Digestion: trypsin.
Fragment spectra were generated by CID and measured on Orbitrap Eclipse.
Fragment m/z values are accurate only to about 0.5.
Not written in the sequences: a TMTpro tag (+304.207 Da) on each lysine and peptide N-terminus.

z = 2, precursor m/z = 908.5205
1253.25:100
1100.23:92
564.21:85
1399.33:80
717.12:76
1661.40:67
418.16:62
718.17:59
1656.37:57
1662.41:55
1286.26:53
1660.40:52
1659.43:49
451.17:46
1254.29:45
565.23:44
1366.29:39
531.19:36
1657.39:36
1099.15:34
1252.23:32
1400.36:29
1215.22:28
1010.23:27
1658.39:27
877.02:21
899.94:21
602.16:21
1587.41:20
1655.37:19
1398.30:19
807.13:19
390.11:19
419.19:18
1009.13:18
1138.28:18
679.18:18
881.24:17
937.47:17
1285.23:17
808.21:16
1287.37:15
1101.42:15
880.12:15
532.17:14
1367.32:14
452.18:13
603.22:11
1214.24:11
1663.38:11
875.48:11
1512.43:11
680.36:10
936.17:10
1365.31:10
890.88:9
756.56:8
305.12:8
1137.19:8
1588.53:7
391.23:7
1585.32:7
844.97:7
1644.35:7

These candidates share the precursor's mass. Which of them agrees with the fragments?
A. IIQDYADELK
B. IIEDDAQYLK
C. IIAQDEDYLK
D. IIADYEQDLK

Selected: D, IIADYEQDLK. Matched b and y fragment ions: 10 for A, 9 for B, 10 for C and 18 for D.

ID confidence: 99%
Fragment matches: 451.17 (y1), 564.21 (y2), 679.18 (y3), 418.16 (b1), 531.19 (b2), 602.16 (b3), 390.11 (a1), 419.19 (b1 iso1), 452.18 (y1 iso1), 532.17 (b2 iso1)